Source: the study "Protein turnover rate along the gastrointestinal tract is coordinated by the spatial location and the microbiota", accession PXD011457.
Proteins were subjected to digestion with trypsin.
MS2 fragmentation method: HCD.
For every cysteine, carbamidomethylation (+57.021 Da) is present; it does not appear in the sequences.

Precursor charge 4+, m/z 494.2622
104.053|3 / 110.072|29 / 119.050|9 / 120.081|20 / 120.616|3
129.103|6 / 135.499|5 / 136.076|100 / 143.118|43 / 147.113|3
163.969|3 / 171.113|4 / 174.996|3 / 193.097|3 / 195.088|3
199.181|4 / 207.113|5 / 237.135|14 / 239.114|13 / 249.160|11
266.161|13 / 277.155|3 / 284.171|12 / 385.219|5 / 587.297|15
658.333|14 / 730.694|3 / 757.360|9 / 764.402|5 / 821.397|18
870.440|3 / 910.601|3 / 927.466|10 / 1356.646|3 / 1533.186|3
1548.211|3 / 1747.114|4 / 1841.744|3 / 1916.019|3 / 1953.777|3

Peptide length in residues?
It has 18 residues.

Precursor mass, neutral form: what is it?
1973.020 Da, i.e. (m/z − 1.00728) × 4.

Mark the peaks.
y1: 147.113
y2: 284.171
y3: 385.219
y5: 587.297
y6: 658.333
y7: 821.397
b2: 171.113
b8: 764.402
b9: 927.466
y1-H2O: 129.103
y2-H2O: 266.161
a2: 143.118
internal VH: 237.135
internal HT: 239.114
internal YL-CO: 249.160
internal YL: 277.155
M immonium: 104.053
H immonium: 110.072
Y immonium: 136.076

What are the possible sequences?
GLVHTQAGYLLYAAMTHK, firm

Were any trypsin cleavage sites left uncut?
There are none.

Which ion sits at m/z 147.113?
m/z 147.113, ion y1, the last residue (K), charge 1+.